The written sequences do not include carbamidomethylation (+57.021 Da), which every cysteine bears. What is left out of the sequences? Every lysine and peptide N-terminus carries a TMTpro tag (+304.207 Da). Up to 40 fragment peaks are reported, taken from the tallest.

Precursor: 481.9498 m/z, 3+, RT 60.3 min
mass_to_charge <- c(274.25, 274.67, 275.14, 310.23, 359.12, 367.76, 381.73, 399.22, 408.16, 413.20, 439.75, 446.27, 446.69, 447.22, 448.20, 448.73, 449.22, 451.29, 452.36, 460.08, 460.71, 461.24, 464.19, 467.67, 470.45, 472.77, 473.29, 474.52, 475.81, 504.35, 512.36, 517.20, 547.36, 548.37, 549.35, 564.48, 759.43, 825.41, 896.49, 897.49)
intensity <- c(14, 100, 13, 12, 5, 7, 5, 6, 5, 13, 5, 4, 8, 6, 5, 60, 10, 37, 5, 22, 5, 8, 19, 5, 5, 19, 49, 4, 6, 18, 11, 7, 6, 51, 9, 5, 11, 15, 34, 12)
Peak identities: [(274.25, "b2^2"), (274.67, "y2^2"), (310.23, "y3^2"), (367.76, "y4^2"), (413.20, "b4^2"), (439.75, "b5-H2O^2"), (448.73, "b5^2"), (451.29, "y1"), (452.36, "y1+i"), (547.36, "b2"), (548.37, "y2"), (549.35, "y2+i"), (825.41, "b4"), (896.49, "b5")]
Best candidate: IEYDAPK
Chance of being right: 0.99
Modifications: only the fixed ones; Intensity explained: 58%; Cleavages seen: 5 of 6; Taxon: Streptomyces formicae; Measured neutral mass: 1442.828 Da

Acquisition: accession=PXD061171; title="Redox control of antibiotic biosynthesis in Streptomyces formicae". Taxon: Streptomyces formicae. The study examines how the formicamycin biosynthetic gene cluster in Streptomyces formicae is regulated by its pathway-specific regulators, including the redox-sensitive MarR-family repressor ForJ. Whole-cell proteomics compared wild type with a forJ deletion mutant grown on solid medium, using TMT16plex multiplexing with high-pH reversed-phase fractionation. Conditions of this sample: material: whole-cell biomass; medium: SFM agar; time: 5 days growth. The sample was digested using trypsin. Acquired on Orbitrap Eclipse with CID. Fragment tolerance: 0.5 m/z.